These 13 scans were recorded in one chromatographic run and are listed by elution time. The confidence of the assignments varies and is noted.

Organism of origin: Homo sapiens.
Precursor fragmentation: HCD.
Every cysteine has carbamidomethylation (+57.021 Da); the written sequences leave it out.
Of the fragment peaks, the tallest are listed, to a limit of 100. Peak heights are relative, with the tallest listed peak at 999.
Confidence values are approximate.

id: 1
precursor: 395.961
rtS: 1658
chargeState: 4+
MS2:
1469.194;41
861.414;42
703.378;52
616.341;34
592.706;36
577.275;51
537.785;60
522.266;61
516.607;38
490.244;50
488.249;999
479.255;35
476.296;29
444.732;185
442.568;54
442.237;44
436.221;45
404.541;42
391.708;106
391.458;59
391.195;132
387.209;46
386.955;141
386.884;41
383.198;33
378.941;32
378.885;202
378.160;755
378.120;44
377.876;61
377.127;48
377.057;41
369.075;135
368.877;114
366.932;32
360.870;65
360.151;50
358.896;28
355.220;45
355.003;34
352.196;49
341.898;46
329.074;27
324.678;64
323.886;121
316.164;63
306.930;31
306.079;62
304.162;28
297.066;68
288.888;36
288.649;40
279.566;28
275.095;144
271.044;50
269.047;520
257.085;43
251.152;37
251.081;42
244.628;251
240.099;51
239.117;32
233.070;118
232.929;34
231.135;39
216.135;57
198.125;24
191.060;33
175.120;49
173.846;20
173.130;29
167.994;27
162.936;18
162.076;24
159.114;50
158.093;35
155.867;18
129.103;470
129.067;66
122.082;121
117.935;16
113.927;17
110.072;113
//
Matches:
  QQLHSVNASKPSER	99%
Order taken from the database: S5-V6, N7-A8
Ions assigned: 488.249 (y4), 244.628 (y4(2+)), 444.732 (y8(2+)), 391.195 (y3), 110.072 (imm H), 391.708 (precursor-NH3(4+)), 537.785 (y10(2+)), 391.458 (precursor-H2O(4+)), 442.568 (y12(3+) isotope), 703.378 (y6), 577.275 (b5-NH3), 240.099 (b2-NH3), 490.244 (b4-NH3), 175.120 (y1), 352.196 (y6(2+)), 436.221 (y8-NH3(2+)), 442.237 (y12(3+)), 861.414 (b8-NH3), 404.541 (y11(3+)), 288.649 (b5-H2O(2+)), 158.093 (y1-NH3), 616.341 (y5), 239.117 (b2-H2O), 304.162 (y2)

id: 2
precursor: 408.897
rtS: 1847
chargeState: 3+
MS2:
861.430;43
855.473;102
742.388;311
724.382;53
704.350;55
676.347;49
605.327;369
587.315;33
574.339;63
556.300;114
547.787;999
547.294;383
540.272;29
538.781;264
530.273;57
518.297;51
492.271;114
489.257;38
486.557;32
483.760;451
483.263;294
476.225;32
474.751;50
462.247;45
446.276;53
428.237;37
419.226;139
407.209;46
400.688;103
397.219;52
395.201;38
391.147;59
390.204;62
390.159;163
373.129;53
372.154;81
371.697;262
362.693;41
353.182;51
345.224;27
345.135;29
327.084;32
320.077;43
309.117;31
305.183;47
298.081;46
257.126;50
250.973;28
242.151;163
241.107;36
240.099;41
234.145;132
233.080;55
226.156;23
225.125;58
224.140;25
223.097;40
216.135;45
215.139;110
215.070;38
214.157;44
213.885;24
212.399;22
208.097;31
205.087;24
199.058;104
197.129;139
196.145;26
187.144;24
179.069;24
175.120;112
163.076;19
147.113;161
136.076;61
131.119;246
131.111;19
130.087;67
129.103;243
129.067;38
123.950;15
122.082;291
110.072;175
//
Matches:
  LQQLHSVNASK	99%
Order taken from the database: none
Ions assigned: 547.787 (y10-NH3(2+)), 483.760 (y9-NH3(2+)), 547.294 (y10-H2O(2+)), 605.327 (y6), 742.388 (y7), 483.263 (y9-H2O(2+)), 371.697 (y7(2+)), 129.103 (y1-H2O), 110.072 (imm H), 242.151 (b2), 147.113 (y1), 419.226 (y4), 234.145 (y2), 492.271 (y9(2+)), 556.300 (y10(2+)), 855.473 (y8), 130.087 (y1-NH3), 225.125 (b2-NH3), 724.382 (y7-H2O), 353.182 (b3-NH3), 518.297 (y5), 257.126 (int QQ), 305.183 (y3), 216.135 (y2-H2O), 214.157 (a2), 362.693 (y7-H2O(2+)), 428.237 (y8(2+)), 587.315 (y6-H2O), 224.140 (b2-H2O)

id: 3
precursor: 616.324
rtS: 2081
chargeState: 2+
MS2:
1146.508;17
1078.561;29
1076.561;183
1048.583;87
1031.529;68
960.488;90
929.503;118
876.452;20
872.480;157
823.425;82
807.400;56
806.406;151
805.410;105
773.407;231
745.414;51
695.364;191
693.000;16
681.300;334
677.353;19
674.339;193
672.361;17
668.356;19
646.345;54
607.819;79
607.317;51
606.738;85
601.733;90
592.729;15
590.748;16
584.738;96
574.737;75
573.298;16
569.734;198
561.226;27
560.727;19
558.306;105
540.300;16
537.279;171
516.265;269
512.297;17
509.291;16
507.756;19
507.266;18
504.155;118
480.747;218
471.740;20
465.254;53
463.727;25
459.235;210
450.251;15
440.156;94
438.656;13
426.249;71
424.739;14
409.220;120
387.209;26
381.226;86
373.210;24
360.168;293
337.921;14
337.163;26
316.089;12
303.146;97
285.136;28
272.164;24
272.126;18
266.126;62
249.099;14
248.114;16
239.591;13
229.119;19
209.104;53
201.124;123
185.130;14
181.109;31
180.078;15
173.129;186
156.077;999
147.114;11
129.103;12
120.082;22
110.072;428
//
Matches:
  SLAHQHVVGFH	99%
Order taken from the database: S1-L2
Ions assigned: 156.077 (y1), 110.072 (imm H), 360.168 (y3), 516.265 (y9(2+)), 773.407 (b7), 480.747 (y8(2+)), 459.235 (y4), 674.339 (b6), 695.364 (y6), 173.129 (a2), 1076.561 (b10), 537.279 (b5), 872.480 (b8), 806.406 (y7-NH3), 201.124 (b2), 409.220 (b4), 929.503 (b9), 558.306 (y5), 303.146 (y2), 960.488 (y8), 381.226 (a4), 823.425 (y7), 607.819 (precursor-NH3(2+)), 1031.529 (y9), 266.126 (int HQ), 646.345 (a6), 465.254 (b9(2+)), 209.104 (int AH), 607.317 (precursor-H2O(2+)), 745.414 (a7), 181.109 (int AH-CO), 285.136 (y2-H2O), 387.209 (b7(2+)), 337.163 (int AHQ), 272.164 (b3), 120.082 (imm F), 507.756 (y9-NH3(2+)), 450.251 (int LAHQ), 185.130 (int LA)

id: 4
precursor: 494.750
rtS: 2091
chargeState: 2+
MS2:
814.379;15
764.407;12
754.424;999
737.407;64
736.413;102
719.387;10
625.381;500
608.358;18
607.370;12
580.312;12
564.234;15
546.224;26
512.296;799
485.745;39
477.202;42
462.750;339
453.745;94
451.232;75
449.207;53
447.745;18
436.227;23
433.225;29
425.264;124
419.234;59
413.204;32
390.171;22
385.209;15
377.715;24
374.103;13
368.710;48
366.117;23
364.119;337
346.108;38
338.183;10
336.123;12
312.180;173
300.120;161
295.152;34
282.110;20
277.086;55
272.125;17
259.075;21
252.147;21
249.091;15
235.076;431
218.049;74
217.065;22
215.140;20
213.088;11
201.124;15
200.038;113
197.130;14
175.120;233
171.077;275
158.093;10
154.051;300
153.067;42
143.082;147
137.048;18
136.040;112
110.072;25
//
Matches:
  SM[Oxidation]EISIHR	99%
Order taken from the database: none
Ions assigned: 754.424 (y6), 512.296 (y4), 625.381 (y5), 235.076 (b2), 462.750 (precursor-CH4SO(2+)), 364.119 (b3), 171.077 (b2-CH4SO), 175.120 (y1), 312.180 (y2), 300.120 (b3-CH4SO), 425.264 (y3), 736.413 (y6-H2O), 451.232 (y7(2+)), 419.234 (y7-CH4SO(2+)), 277.086 (int M[Oxidation]E), 449.207 (a4), 368.710 (y6-H2O(2+)), 477.202 (b4), 485.745 (precursor-H2O(2+)), 346.108 (b3-H2O), 295.152 (y2-NH3), 413.204 (b4-CH4SO), 546.224 (b5-H2O), 110.072 (imm H), 377.715 (y6(2+)), 217.065 (b2-H2O), 390.171 (int M[Oxidation]EI), 259.075 (int M[Oxidation]E-H2O), 608.358 (y5-NH3), 564.234 (b5), 814.379 (b7), 249.091 (int M[Oxidation]E-CO), 201.124 (int IS), 607.370 (y5-H2O), 336.123 (a3), 338.183 (int SIH), 158.093 (y1-NH3)

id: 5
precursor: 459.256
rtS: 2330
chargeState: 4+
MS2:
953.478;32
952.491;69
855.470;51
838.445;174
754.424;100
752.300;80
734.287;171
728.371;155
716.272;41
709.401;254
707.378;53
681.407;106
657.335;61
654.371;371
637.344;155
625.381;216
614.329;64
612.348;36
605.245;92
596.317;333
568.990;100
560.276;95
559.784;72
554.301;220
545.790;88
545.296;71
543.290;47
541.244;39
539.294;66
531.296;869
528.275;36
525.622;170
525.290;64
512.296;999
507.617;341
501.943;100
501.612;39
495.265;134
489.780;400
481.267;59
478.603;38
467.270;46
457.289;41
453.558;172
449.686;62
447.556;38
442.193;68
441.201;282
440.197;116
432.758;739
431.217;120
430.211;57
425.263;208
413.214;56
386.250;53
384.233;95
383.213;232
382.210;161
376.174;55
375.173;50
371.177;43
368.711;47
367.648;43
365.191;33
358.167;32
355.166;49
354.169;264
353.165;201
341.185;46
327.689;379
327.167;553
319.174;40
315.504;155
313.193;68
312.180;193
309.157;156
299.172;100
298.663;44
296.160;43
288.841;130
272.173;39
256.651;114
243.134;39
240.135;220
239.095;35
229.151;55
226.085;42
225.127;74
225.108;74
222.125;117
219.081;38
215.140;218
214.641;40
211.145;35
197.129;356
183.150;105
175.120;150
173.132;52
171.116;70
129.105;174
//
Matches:
  TVLN[Deamidated]KGLENPLPERPR	70%
  TVLNKGLENPLPERPR isolated at M+1	15%
Ions assigned (top candidate): 432.758 (y7(2+)), 489.780 (y8(2+)), 327.689 (y5(2+)), 654.371 (y5), 507.617 (y13(3+)), 554.301 (y9(2+)), 637.344 (y5-NH3), 175.120 (y1), 288.841 (y7(3+)), 384.233 (y6(2+)), 545.790 (y9-NH3(2+)), 525.290 (b10-H2O(2+)), 481.267 (y8-NH3(2+)), 173.132 (a2), 214.641 (y3(2+)), 319.174 (y5-NH3(2+)), 272.173 (y2)

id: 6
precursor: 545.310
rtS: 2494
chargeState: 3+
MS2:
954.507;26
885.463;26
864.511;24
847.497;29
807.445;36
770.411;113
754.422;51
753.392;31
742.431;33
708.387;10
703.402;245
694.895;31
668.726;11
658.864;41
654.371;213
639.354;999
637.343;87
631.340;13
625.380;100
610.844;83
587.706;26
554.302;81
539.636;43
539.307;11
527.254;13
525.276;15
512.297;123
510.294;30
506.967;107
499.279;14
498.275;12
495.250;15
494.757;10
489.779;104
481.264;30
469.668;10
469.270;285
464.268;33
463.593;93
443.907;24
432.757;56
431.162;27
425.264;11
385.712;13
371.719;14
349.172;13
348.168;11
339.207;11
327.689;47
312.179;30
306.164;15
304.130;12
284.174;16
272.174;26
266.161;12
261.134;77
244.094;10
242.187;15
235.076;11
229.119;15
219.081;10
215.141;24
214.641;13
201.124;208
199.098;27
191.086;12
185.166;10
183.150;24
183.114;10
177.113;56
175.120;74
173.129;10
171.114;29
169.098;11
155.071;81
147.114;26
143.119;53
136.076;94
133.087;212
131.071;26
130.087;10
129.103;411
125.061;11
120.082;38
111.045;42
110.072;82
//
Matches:
  LN[Deamidated]KGLENPLPERPR	99%
Order taken from the database: L1-N2, P8-L9
Ions assigned: 639.354 (y11(2+)), 469.270 (y12(3+)), 703.402 (y12(2+)), 654.371 (y5), 201.124 (a2), 770.411 (b7), 489.779 (y8(2+)), 637.343 (y5-NH3), 610.844 (y10(2+)), 554.302 (y9(2+)), 175.120 (y1), 432.757 (y7(2+)), 143.119 (int GL-CO), 327.689 (y5(2+)), 539.636 (precursor-NH3(3+)), 694.895 (y12-NH3(2+)), 510.294 (b5-NH3), 481.264 (y8-NH3(2+)), 171.114 (int GL), 272.174 (y2), 864.511 (y7), 229.119 (b2), 214.641 (y3(2+)), 339.207 (b3-H2O), 539.307 (b10(2+)), 244.094 (int EN)

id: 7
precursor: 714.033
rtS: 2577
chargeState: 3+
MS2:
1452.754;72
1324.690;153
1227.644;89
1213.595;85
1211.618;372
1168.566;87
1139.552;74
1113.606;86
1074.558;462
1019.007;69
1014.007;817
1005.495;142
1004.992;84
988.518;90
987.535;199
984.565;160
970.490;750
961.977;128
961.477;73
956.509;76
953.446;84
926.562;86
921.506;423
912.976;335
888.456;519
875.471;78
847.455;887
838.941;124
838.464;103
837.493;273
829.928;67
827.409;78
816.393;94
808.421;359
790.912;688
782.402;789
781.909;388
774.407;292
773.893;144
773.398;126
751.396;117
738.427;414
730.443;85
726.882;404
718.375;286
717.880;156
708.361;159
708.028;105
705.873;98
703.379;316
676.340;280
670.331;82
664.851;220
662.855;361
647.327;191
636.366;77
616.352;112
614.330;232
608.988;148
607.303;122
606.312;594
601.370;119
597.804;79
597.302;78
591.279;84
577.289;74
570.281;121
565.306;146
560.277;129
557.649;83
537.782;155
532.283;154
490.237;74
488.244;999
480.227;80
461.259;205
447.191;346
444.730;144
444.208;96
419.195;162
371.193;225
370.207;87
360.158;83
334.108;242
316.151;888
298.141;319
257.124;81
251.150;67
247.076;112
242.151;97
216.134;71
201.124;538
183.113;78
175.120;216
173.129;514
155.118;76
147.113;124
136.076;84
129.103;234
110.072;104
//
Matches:
  LSDMLQQLHSVNASKPSER	99%
Order taken from the database: S14-K15, P16-E18
Ions assigned: 488.244 (y4), 316.151 (b3), 847.455 (y15(2+)), 1014.007 (y18(2+)), 782.402 (y14-NH3(2+)), 970.490 (y17(2+)), 790.912 (y14(2+)), 606.312 (y11(2+)), 201.124 (b2), 888.456 (y8), 173.129 (a2), 1074.558 (y10), 726.882 (y13(2+)), 781.909 (y14-H2O(2+)), 1211.618 (y11), 662.855 (y12(2+)), 447.191 (b4), 912.976 (y16(2+)), 298.141 (b3-H2O), 703.379 (y6), 774.407 (y7), 718.375 (y13-NH3(2+)), 676.340 (y18(3+)), 334.108 (int SDM), 175.120 (y1), 647.327 (y17(3+)), 419.195 (a4), 708.361 (precursor-NH3(3+)), 717.880 (y13-H2O(2+)), 537.782 (y10(2+)), 532.283 (a5), 1324.690 (y12), 608.988 (y16(3+)), 444.730 (y8(2+)), 1005.495 (y18-NH3(2+)), 560.277 (b5), 961.977 (y17-NH3(2+)), 838.941 (y15-NH3(2+)), 247.076 (int DM), 708.028 (precursor-H2O(3+)), 110.072 (imm H), 242.151 (int LQ), 816.393 (b7), 370.207 (int LQQ), 1004.992 (y18-H2O(2+)), 360.158 (int DML), 670.331 (b6-H2O), 257.124 (int QQ), 597.804 (y11-NH3(2+)), 183.113 (b2-H2O), 597.302 (y11-H2O(2+)), 577.289 (b10(2+)), 961.477 (y17-H2O(2+)), 1452.754 (y13), 216.134 (int SK), 251.150 (int LH)

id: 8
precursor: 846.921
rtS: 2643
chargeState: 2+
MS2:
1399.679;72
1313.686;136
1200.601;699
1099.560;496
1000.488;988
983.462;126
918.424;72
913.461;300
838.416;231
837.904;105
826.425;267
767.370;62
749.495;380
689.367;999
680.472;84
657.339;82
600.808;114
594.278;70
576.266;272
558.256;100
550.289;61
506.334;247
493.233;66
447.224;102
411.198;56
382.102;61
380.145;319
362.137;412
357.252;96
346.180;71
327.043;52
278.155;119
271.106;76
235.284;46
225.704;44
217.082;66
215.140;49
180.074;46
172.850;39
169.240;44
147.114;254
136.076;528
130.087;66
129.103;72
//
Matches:
  ESYLTVSSHPNSLMK	99%
Order taken from the database: E1-S2, P10-L13
Ions assigned: 689.367 (y6), 1000.488 (y9), 1200.601 (y11), 136.076 (imm Y), 1099.560 (y10), 362.137 (b3-H2O), 380.145 (b3), 913.461 (y8), 576.266 (b5-H2O), 826.425 (y7), 147.114 (y1), 838.416 (precursor-NH3(2+)), 1313.686 (y12), 983.462 (y9-NH3), 278.155 (y2), 600.808 (y11(2+)), 837.904 (precursor-H2O(2+)), 657.339 (y12(2+)), 129.103 (y1-H2O), 594.278 (b5), 217.082 (b2), 493.233 (b4), 130.087 (y1-NH3), 550.289 (y10(2+)), 411.198 (int VSSH), 215.140 (int LT)

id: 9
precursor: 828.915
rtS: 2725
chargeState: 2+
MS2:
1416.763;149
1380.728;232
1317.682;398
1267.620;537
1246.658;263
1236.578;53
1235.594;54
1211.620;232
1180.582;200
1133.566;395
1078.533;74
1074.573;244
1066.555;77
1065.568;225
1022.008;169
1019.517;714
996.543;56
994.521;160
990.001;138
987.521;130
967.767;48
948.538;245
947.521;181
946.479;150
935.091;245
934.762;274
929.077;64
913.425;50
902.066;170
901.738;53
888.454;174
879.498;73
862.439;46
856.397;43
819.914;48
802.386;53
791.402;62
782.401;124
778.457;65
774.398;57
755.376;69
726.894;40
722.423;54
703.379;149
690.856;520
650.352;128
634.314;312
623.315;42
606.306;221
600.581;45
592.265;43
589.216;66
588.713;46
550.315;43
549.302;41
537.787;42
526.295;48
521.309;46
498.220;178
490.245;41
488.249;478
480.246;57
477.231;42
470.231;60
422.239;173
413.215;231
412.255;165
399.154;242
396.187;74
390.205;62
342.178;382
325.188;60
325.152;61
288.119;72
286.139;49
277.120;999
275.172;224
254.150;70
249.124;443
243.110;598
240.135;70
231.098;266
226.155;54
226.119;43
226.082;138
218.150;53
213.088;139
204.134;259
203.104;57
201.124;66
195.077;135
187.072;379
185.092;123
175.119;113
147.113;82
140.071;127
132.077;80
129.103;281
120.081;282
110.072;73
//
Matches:
  FEISDADTKEVFAGK	99%
Order taken from the database: none
Ions assigned: 277.120 (b2), 1267.620 (y12), 690.856 (y13(2+)), 249.124 (a2), 634.314 (y12(2+)), 120.081 (imm F), 129.103 (y1-H2O), 204.134 (y2), 1065.568 (y10), 275.172 (y3), 1180.582 (y11), 422.239 (y4), 994.521 (y9), 650.352 (y6), 147.113 (y1), 879.498 (y8), 288.119 (int ADT), 755.376 (y14(2+)), 778.457 (y7), 390.205 (b3), 1235.594 (b11), 819.914 (precursor-H2O(2+)), 521.309 (y5), 592.265 (b5), 477.231 (b4)

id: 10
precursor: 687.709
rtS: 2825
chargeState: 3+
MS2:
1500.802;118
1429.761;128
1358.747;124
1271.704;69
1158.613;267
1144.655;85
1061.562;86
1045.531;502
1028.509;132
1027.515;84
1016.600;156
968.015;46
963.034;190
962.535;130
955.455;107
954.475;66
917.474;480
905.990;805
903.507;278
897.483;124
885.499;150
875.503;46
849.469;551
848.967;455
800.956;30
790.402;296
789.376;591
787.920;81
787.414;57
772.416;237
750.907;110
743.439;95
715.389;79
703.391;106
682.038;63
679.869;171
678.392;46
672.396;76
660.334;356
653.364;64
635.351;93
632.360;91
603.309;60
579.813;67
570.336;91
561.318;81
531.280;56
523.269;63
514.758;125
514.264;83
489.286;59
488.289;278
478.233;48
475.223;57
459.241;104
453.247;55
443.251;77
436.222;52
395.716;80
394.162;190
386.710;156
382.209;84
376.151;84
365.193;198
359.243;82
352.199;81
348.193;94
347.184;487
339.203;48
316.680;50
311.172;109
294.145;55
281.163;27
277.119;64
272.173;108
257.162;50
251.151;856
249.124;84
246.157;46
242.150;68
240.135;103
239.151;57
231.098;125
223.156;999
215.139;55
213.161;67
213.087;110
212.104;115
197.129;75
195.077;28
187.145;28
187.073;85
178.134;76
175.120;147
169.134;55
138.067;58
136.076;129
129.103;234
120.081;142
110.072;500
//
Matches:
  HLLKAGANITPREGDELAR	90%
Order taken from the database: L3-R12
Ions assigned: 223.156 (a2), 251.151 (b2), 905.990 (y17(2+)), 789.376 (y7), 110.072 (imm H), 660.334 (y6), 488.289 (y4), 963.034 (y18(2+) isotope), 175.120 (y1), 962.535 (y18(2+)), 897.483 (y17-NH3(2+)), 359.243 (y3), 682.038 (precursor-NH3(3+)), 603.309 (y5), 257.162 (int KAG), 246.157 (y2)

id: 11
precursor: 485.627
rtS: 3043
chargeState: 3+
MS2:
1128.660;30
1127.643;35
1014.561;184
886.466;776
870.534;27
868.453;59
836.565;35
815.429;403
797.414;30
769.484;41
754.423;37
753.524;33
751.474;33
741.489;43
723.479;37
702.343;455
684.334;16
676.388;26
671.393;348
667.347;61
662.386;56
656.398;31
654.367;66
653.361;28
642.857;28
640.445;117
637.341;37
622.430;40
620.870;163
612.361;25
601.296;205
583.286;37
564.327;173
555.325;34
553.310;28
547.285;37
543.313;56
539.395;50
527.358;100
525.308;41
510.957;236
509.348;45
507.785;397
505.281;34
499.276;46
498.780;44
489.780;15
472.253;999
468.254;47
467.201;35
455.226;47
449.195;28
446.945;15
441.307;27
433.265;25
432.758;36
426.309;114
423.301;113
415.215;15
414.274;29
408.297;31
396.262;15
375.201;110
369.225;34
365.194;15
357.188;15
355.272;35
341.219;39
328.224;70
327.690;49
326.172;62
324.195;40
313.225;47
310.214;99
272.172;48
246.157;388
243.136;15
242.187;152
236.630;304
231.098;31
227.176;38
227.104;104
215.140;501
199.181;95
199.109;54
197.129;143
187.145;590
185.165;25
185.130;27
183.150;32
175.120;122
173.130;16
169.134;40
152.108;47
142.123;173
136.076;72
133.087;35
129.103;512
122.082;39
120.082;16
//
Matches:
  KRRKALTEPEAR	99%
Order taken from the database: K1-R3
Ions assigned: 472.253 (y4), 886.466 (y8), 187.145 (int LT-CO), 215.140 (int LT), 702.343 (y6), 815.429 (y7), 507.785 (y9(2+)), 246.157 (y2), 236.630 (y4(2+)), 601.296 (y5), 1014.561 (y9), 197.129 (int LT-H2O), 175.120 (y1), 640.445 (b5), 375.201 (y3), 227.104 (int EP), 868.453 (y8-H2O), 199.109 (int EP-CO), 313.225 (int KAL), 455.226 (y4-NH3), 499.276 (y9-NH3(2+)), 498.780 (y9-H2O(2+)), 622.430 (b5-H2O), 583.286 (y5-H2O), 836.565 (b7-H2O), 753.524 (b6), 231.098 (int TE), 797.414 (y7-H2O), 414.274 (int KALT), 441.307 (b3), 185.130 (int AL), 684.334 (y6-H2O), 357.188 (y3-H2O)

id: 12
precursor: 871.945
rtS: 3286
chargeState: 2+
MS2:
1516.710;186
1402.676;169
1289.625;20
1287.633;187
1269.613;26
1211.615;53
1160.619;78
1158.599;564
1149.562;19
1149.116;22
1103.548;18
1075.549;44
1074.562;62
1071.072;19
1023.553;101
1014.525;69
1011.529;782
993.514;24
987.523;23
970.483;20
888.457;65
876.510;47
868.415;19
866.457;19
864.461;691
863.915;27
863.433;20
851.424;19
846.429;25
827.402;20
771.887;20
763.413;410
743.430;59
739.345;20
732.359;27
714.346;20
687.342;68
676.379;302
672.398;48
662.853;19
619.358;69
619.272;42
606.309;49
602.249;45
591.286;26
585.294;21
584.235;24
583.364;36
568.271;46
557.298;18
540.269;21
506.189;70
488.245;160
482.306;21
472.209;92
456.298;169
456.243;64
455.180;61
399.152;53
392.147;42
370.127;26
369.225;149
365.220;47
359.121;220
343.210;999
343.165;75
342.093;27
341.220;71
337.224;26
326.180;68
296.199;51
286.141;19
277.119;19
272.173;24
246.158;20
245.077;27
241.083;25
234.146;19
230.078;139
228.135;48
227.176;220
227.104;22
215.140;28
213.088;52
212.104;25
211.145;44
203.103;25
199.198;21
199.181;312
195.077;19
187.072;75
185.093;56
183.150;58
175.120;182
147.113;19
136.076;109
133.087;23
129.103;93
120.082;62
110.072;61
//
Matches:
  LLNDEFFTSGYIPAR	99%
Order taken from the database: none
Ions assigned: 343.210 (y3), 1011.529 (y9), 864.461 (y8), 1158.599 (y10), 763.413 (y7), 199.181 (a2), 676.379 (y6), 359.121 (int NDE), 227.176 (b2), 1287.633 (y11), 1516.710 (y13), 175.120 (y1), 456.298 (y4), 1402.676 (y12), 230.078 (int ND), 136.076 (imm Y), 472.209 (int LNDE), 343.165 (int LND), 341.220 (b3), 506.189 (int NDEF), 619.358 (y5), 326.180 (y3-NH3), 456.243 (b4), 120.082 (imm F), 183.150 (int IP-CO), 228.135 (int LN), 211.145 (int IP), 392.147 (int DEF), 732.359 (b6), 245.077 (int DE), 993.514 (y9-H2O), 585.294 (b5), 863.433 (precursor-NH3(2+)), 246.158 (y2), 714.346 (b6-H2O), 277.119 (int EF), 557.298 (a5)

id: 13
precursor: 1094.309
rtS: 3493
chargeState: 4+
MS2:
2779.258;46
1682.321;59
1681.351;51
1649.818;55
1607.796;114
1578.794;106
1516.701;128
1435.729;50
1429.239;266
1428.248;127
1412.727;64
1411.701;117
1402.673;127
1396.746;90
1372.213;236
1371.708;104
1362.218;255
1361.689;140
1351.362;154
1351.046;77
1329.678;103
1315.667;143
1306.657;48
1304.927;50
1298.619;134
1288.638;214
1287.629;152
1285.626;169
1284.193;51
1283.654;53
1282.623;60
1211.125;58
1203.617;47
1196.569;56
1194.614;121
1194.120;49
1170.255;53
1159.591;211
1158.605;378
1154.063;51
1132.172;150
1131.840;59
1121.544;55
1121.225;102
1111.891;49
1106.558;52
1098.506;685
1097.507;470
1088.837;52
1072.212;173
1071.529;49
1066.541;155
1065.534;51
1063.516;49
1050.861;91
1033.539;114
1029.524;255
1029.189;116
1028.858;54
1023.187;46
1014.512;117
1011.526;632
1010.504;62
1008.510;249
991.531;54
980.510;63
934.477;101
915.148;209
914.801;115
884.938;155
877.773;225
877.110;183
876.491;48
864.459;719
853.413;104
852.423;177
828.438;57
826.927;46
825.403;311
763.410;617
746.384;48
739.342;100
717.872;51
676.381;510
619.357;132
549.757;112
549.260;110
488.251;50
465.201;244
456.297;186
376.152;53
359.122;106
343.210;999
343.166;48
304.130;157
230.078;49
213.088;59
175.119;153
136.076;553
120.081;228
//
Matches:
  [Acetyl]-NPVAASLIQKMLQTDPTARPTINELLNDEFFTSGYIPAR	90%
Order taken from the database: N1-D15, P16-L26, P37-A38
Ions assigned: 343.210 (y3), 864.459 (y8), 1011.526 (y9), 763.410 (y7), 136.076 (imm Y), 676.381 (y6), 1158.605 (y10), 120.081 (imm F), 1288.638 (y11 isotope), 456.297 (y4), 175.119 (y1), 1287.629 (y11), 1361.689 (y24(2+)), 619.357 (y5), 1516.701 (y13), 1402.673 (y12), 359.122 (int NDE), 991.531 (b27(3+)), 746.384 (y7-NH3), 826.927 (b15(2+))